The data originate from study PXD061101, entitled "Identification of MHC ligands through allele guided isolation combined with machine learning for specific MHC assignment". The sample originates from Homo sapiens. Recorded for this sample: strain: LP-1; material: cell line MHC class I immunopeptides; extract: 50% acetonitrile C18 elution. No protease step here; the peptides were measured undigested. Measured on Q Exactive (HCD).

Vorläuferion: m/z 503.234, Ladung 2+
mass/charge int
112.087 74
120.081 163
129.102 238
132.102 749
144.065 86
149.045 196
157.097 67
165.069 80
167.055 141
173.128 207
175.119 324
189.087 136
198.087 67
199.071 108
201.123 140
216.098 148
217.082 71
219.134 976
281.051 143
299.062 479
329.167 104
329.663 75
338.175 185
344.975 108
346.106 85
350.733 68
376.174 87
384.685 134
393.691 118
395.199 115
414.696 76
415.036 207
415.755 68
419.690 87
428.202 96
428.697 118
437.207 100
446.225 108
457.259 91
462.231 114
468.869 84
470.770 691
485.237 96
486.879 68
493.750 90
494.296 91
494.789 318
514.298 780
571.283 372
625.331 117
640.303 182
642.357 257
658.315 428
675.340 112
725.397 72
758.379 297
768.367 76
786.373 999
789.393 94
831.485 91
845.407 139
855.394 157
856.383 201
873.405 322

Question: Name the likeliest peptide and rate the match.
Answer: DTM(+15.99)QPIER (confidence 0.95)

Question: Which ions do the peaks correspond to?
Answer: 112.087 imm. R-NH3, 175.119 y(1), 189.087 a(2), 199.071 b(2)-H2O, 217.082 b(2), 346.106 b(3)-H2O, 395.199 y(6)²⁺, 437.207 y(7)-NH3²⁺, 514.298 y(4), 625.331 y(5)-NH3, 642.357 y(5), 725.397 y(6)-CH4SO, 789.393 y(6), 873.405 y(7)-NH3

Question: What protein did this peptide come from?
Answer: Intersectin-2 (ITSN2, Q9NZM3), residues 1201 to 1208.

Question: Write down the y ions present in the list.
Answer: y1, y4, y5 and y6.

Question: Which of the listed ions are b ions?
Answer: b2.